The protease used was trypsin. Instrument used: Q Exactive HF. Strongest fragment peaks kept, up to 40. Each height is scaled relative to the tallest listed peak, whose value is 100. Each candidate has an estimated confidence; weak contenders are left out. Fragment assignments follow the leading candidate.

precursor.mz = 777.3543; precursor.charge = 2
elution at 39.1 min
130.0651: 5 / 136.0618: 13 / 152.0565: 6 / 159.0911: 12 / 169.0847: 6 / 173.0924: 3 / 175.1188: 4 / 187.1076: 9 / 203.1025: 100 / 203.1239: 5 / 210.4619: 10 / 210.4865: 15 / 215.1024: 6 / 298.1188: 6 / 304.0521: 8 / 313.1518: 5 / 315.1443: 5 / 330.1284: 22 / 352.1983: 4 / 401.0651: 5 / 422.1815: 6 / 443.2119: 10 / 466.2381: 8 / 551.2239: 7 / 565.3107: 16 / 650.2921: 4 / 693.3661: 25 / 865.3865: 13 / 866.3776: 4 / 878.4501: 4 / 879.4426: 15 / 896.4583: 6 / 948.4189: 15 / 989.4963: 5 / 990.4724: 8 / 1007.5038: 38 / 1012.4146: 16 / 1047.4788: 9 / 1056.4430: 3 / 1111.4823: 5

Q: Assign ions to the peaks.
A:
* 175.1188 = y1+ +R
* 422.1815 = y3+ +C[+57.0215]S
* 551.2239 = y4+ +E
* 650.2921 = y5+ +V
* 865.3865 = y7+ +SQ
* 1012.4146 = y8+ +M[+15.9949]
* 1111.4823 = y9+ +V
* 215.1024 = b2+ +DV
* 330.1284 = b3+ +D
* 443.2119 = b4+ +L
* 948.4189 = y8-CH4SO+
* 187.1076 = a2+

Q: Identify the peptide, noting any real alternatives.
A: DVDLVM[+15.9949]SQVEC[+57.0215]SR
Chance of being right: 0.99